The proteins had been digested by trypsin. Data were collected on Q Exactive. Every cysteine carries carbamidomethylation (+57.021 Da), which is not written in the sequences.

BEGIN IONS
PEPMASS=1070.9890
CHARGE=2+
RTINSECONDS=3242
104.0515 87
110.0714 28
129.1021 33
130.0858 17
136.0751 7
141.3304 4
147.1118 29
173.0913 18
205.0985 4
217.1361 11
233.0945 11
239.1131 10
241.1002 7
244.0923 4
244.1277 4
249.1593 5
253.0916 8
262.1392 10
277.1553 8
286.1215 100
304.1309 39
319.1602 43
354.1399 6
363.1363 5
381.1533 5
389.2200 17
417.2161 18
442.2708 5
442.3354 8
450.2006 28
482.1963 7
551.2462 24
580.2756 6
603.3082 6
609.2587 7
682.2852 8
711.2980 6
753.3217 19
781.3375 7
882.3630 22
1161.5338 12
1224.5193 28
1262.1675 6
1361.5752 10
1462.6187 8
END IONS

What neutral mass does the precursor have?
The expression (m/z − 1.00728) × 2 evaluates to 2139.963 Da.

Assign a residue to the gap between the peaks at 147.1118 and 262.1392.
They sit 115.0274 apart, and that matches aspartate (D) (residue mass 115.0269).

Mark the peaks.
- 286.1215: b3-H2O
- 104.0515: M immonium
- 319.1602: y3
- 304.1309: b3
- 129.1021: y1-H2O
- 147.1118: y1
- 110.0714: H immonium
- 450.2006: y4
- 1224.5193: y11
- 551.2462: y5
- 882.3630: y8
- 753.3217: y7
- 173.0913: b2
- 417.2161: b4
- 130.0858: y1-NH3
- 389.2200: a4
- 233.0945: int. TM
- 262.1392: y2
- 239.1131: int. TH
- 1361.5752: y12
- 1462.6187: y13
- 277.1553: int. IY
- 682.2852: y6
- 253.0916: int. HD
- 136.0751: Y immonium
- 482.1963: int. THDQ
- 580.2756: b5
- 354.1399: int. THD
- 249.1593: int. IY-CO
- 205.0985: int. TM-CO
- 244.1277: y2-H2O
- 244.0923: int. DQ

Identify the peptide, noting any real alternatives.
ATMIYVTHDQVEAMTMGDK
Estimated probability: 99%